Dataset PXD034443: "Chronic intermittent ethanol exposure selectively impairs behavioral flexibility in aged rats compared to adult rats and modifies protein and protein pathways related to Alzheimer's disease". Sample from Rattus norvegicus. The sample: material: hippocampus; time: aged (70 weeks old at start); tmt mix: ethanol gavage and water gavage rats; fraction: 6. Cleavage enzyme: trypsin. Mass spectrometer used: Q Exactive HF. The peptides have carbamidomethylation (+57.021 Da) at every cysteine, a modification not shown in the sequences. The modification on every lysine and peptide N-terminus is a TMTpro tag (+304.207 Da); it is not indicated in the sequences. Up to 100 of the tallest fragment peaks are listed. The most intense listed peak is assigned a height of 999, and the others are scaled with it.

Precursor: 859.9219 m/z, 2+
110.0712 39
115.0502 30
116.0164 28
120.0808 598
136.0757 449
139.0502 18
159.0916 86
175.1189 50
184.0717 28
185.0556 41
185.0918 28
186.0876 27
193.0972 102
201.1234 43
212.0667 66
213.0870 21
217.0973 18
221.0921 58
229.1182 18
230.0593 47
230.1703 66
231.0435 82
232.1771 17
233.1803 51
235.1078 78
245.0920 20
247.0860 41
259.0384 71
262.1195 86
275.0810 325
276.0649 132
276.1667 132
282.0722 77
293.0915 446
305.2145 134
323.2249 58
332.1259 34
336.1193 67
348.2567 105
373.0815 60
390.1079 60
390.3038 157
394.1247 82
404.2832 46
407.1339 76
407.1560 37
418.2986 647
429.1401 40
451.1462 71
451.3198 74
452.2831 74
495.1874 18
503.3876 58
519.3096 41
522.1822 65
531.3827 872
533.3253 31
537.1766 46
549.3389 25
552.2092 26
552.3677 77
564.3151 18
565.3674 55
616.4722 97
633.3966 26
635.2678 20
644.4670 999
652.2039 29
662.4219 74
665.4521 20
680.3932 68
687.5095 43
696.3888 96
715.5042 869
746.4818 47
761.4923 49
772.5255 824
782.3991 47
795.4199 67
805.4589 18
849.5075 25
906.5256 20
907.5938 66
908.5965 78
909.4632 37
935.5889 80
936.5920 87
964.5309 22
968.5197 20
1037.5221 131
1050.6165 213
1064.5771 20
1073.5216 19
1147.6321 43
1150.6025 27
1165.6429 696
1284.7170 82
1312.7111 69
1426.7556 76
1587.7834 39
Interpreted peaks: y2 +CN = 293.09, y3 +N = 407.13, b1 +L = 418.30, b2 +L = 531.38, b3 +L = 644.47, b4 +A = 715.50, b5 +G = 772.53, b6 +Y = 935.59, b7 +D = 1050.62, b8 +D = 1165.64, b9 +F = 1312.71, b10 +N = 1426.76, y1-H2O = 115.05, y2-H2O = 275.08, y2-NH3 = 276.06, y3-NH3 = 390.11, y4-NH3 = 537.18, y5-NH3 = 652.20, b8-H2O = 1147.63, a1 = 390.30, a2 = 503.39, a3 = 616.47, a4 = 687.51, a6 = 907.59, a9 = 1284.72, int(GY-CO) = 193.10, int(GY) = 221.09, int(FN) = 262.12, int(GYD) = 336.12, int(YDD) = 394.12, int(AGYD) = 407.16, int(GYDD) = 451.15, Imm-F = 120.08, Imm-Y = 136.08, cleaved tag = 305.21, b6 13C = 936.59
Hits:
#1 LLLAGYDDFNCN - 0.99
Modified residues: only the fixed ones; Mass error: -0.8 ppm; Explained intensity: 75%; Cleavages seen: 10 of 11; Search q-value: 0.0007; Observed mass: 1717.829 Da